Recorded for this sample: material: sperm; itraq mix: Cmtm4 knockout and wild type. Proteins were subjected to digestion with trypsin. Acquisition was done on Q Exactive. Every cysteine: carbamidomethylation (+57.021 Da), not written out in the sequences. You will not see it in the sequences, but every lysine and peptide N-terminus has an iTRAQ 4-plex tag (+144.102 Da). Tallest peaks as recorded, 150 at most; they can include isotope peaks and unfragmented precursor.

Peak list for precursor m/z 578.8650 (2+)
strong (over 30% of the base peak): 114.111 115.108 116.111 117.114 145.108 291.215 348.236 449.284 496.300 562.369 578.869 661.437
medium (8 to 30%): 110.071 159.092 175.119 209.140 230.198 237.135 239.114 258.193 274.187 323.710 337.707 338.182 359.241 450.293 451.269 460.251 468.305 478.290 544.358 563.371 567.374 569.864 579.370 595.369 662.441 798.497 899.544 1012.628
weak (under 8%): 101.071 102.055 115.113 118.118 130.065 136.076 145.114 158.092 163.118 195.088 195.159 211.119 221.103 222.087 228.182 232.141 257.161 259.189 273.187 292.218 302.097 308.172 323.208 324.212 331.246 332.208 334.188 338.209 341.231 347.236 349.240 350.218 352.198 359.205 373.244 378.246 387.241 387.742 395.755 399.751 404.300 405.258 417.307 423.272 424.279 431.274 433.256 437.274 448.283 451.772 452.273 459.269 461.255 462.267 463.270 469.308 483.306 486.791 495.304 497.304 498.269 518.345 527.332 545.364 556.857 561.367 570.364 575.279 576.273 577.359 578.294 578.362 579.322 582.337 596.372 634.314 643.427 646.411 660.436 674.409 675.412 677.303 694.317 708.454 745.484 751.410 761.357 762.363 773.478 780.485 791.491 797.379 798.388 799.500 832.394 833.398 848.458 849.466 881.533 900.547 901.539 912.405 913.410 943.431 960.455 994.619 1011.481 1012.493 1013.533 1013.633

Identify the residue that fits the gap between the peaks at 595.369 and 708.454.
The distance between the peaks is 113.085, which fits the residue mass of leucine or isoleucine (L/I), 113.084.

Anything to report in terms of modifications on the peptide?
Negative.

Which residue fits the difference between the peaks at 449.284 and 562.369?
The two peaks differ by 113.085; this matches leucine or isoleucine (L/I), residue mass 113.084.

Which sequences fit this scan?
  LTHVLTGK	99%

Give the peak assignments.
  562.369 y4
  116.111 tag reporter
  117.114 tag reporter
  115.108 tag reporter
  114.111 tag reporter
  449.284 y3
  661.437 y5
  348.236 y2
  496.300 b3
  578.869 precursor(2+)
  145.108 intact tag
  291.215 y1
  468.305 a3
  798.497 y6
  899.544 y7
  595.369 b4
  110.071 imm. H
  239.114 internal-TH
  563.371 y4 iso1
  258.193 b1
  579.370 precursor(2+) iso1
  338.182 internal-THV
  451.269 internal-THVL
  359.241 b2
  274.187 y1-NH3
  662.441 y5 iso1
  567.374 a4
  478.290 b3-H2O
  569.864 precursor-H2O(2+)
  209.140 internal-HV-CO
  237.135 internal-HV
  230.198 a1
  544.358 y4-H2O
  452.273 internal-THVL iso1
  341.231 b2-H2O
  799.500 y6 iso1
  708.454 b5
  900.547 y7 iso1
  497.304 b3 iso1
  211.119 internal-TH-CO
  399.751 y6(2+)
  596.372 b4 iso1
  349.240 y2 iso1
  431.274 y3-H2O
  570.364 precursor-H2O(2+) iso1
  469.308 a3 iso1
  791.491 b6-H2O
  405.258 b6(2+)
  643.427 y5-H2O
  115.113 tag reporter
  545.364 y4-H2O iso1
  292.218 y1 iso1
  881.533 y7-H2O
  350.218 internal-HVL
  331.246 a2
  780.485 y6-H2O
  221.103 internal-TH-H2O
  118.118 tag reporter iso1

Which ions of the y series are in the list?
y1, y2, y3, y4, y5, y6 and y7.

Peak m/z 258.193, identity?
mz=258.193; ion=b1; description=the first residue (L), charge 1+

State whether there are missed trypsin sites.
Count: 0.